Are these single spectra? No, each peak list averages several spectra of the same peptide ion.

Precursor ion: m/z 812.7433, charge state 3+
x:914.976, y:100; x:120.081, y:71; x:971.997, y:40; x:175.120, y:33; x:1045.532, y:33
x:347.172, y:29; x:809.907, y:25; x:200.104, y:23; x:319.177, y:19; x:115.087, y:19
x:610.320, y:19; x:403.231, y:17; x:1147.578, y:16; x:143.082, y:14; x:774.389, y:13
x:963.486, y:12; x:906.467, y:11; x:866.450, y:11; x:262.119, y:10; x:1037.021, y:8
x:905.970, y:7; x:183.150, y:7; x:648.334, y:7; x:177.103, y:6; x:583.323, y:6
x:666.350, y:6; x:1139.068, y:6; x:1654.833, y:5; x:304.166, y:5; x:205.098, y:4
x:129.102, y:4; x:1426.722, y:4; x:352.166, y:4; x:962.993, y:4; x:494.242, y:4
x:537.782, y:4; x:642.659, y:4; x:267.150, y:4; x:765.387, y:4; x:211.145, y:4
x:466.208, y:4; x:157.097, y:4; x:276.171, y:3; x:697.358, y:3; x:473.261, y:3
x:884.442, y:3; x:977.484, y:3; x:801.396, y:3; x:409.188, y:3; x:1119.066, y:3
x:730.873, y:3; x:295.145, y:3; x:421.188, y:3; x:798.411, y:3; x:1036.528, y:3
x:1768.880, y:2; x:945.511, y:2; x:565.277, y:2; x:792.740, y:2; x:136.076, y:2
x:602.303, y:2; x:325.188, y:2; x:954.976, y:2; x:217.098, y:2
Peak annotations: {"115.09": "a1", "120.08": "immonium F", "143.08": "b1", "175.12": "y1", "177.10": "internal GF-CO", "183.15": "internal PI-CO", "200.10": "b2", "205.10": "internal GF", "211.15": "internal PI", "262.12": "internal FN", "267.15": "internal FF-CO", "295.15": "internal FF", "319.18": "a3", "325.19": "internal NPI", "347.17": "b3", "352.17": "internal GFF", "403.23": "y3", "409.19": "internal FFN", "466.21": "internal GFFN", "473.26": "y8(2+)", "494.24": "b4", "537.78": "y9(2+)", "602.30": "y10(2+)", "666.35": "y11(2+)", "697.36": "y18(3+)", "730.87": "y12(2+)", "765.39": "y13-H2O(2+)", "774.39": "y13(2+)", "801.40": "b7-NH3", "809.91": "y14(2+)", "866.45": "y15(2+)", "905.97": "y16-H2O(2+)", "906.47": "y16-NH3(2+)", "914.98": "y16(2+)", "945.51": "y8", "962.99": "y17-H2O(2+)", "963.49": "y17-NH3(2+)", "972.00": "y17(2+)", "1036.53": "y18-H2O(2+)", "1037.02": "y18-NH3(2+)", "1045.53": "y18(2+)", "1119.07": "y19(2+)", "1139.07": "y20-NH3(2+)", "1147.58": "y20(2+)"}
Rank 1: [+43.0058]-VGFFNPIASEKEEGTRLDLDR - 99%
Monoisotopic mass: 2435.2081 Da; Protein's organism: Escherichia coli

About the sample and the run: Species sampled: Escherichia coli. Tandem mass spectra were obtained by HCD.